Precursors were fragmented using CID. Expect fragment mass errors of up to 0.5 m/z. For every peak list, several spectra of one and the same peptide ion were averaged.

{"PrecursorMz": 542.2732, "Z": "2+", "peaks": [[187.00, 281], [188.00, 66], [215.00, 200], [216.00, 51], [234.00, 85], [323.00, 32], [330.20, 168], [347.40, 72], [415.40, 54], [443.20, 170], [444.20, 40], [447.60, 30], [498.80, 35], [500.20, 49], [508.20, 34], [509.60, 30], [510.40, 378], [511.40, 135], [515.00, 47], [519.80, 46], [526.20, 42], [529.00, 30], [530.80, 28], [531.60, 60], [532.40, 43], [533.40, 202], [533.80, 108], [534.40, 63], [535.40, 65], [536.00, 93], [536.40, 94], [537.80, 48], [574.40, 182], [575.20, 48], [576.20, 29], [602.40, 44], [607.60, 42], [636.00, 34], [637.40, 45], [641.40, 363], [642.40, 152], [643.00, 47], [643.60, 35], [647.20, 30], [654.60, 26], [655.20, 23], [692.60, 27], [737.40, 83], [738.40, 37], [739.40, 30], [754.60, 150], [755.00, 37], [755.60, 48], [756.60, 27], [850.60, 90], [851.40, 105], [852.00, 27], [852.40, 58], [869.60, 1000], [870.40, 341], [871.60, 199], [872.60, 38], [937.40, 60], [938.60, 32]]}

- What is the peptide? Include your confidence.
  DVDLMYLSK (high)

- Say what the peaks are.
  187.00: a2+; 215.00: b2+; 234.00: y2+; 330.20: b3+; 347.40: y3+; 443.20: b4+; 444.20: b4+ iso1; 510.40: y4+; 511.40: y4+ iso1; 533.40: p-H2O++; 574.40: b5+; 641.40: y5+; 642.40: y5+ iso1; 737.40: b6+; 738.40: b6+ iso1; 754.60: y6+; 850.60: b7+; 851.40: y7-H2O+; 869.60: y7+; 870.40: y7+ iso1; 937.40: b8+; 938.60: b8+ iso1

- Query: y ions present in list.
  y2, y3, y4, y5, y6 and y7.